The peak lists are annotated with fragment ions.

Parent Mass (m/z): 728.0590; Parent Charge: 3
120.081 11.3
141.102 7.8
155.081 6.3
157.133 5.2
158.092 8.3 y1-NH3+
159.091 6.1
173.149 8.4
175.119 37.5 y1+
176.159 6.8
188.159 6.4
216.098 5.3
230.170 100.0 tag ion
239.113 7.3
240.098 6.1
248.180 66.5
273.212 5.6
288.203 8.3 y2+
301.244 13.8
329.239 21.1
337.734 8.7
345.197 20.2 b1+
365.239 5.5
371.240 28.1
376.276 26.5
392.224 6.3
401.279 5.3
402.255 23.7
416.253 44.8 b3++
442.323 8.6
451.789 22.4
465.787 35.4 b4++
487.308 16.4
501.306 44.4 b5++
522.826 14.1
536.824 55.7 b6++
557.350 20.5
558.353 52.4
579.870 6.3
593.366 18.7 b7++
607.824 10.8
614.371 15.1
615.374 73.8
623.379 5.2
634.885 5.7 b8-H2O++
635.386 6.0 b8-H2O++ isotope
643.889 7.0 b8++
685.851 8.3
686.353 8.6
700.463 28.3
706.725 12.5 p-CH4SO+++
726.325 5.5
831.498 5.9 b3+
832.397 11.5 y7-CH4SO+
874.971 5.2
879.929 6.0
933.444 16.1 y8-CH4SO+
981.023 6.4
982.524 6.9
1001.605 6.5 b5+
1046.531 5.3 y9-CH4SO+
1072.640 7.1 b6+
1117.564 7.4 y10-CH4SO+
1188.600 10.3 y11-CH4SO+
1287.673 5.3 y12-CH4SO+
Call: [+229.1629]-DK[+229.1629]EVAALTSQM[+15.9949]DMLR, probability 65%; or [+229.1629]-DK[+229.1629]EVAALTSQMDM[+15.9949]LR, probability 30%
Protein match: CAP-Gly domain-containing linker protein 2 (Clip2, O55156)
Location: 836-850
Precursor neutral mass: 2181.155 Da

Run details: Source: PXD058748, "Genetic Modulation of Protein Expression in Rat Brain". The origin of the sample is Rattus norvegicus. The sample: material: whole brain. Digestion: trypsin. Spectra were recorded on Orbitrap Fusion using HCD fragmentation.